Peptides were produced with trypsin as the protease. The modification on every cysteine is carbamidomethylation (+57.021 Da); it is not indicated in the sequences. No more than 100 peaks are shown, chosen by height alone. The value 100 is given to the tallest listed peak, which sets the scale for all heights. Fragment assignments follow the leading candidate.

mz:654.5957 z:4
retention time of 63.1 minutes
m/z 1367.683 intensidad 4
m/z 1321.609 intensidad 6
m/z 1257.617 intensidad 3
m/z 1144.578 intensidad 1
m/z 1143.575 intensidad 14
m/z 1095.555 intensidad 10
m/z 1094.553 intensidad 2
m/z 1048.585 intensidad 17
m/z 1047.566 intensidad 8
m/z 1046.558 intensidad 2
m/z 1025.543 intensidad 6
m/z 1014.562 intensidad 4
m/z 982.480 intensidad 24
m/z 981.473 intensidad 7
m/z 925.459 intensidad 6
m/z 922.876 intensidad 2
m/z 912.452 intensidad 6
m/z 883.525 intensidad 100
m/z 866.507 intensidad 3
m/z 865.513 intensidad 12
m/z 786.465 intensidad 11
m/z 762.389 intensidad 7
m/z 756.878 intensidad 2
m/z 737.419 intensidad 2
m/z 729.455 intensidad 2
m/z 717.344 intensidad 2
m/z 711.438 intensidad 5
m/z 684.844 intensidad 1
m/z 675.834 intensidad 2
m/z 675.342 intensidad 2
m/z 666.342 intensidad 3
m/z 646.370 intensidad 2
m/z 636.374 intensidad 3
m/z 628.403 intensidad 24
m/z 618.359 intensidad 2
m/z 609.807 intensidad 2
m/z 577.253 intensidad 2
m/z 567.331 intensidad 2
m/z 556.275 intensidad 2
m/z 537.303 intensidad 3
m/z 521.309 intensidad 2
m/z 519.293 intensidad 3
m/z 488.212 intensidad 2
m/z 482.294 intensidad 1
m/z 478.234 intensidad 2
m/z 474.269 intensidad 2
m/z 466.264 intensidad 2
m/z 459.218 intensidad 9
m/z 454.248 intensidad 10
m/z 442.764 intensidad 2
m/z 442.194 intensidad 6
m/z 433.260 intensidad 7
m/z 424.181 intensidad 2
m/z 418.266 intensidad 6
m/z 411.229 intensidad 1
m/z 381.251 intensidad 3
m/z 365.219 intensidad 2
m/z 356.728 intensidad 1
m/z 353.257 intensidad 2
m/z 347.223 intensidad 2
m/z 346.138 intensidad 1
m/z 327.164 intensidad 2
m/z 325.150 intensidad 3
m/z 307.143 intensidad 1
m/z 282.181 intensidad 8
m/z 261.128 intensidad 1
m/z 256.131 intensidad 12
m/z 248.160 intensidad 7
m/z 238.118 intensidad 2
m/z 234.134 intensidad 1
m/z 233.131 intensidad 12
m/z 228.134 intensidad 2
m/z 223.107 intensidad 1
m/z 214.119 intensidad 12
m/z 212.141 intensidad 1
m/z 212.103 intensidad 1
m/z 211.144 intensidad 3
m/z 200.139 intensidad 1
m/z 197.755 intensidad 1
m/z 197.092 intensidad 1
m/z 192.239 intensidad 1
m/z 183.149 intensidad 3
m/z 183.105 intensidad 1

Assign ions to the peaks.
248.160 [y2]; 347.223 [y3]; 418.266 [y4]; 628.403 [y6]; 729.455 [y7]; 786.465 [y8]; 883.525 [y9]; 1014.562 [y10]; 459.218 [b5]; 556.275 [b6]; 912.452 [b9]; 1025.543 [b10]; 1367.683 [b14]; 711.438 [y7-H2O]; 865.513 [y9-H2O]; 433.260 [y9-H2O^2]; 327.164 [b4-H2O]; 442.194 [b5-NH3]; 675.342 [b14-H2O^2]; 675.834 [b14-NH3^2]; 756.878 [b15-H2O^2]; 183.149 [IP-CO internal]; 211.144 [IP internal]; 212.103 [NP internal]; 238.118 [PGT-H2O internal]; 256.131 [PGT internal]; 282.181 [PIA internal]; 346.138 [GSSN internal]; 381.251 [PIAV internal]; 454.248 [PPMK internal]; 466.264 [PGTPI internal]; 482.294 [PIAVT internal]; 537.303 [PGTPIA internal]; 567.331 [PPMKI internal]

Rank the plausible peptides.
IGSSNPPMKIPGTSYAMPGTPIAVTK, probability 0.99

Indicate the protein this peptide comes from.
Fucose-specific lectin (SMACR_08704, A0A8S8ZP26), residues 212 to 237.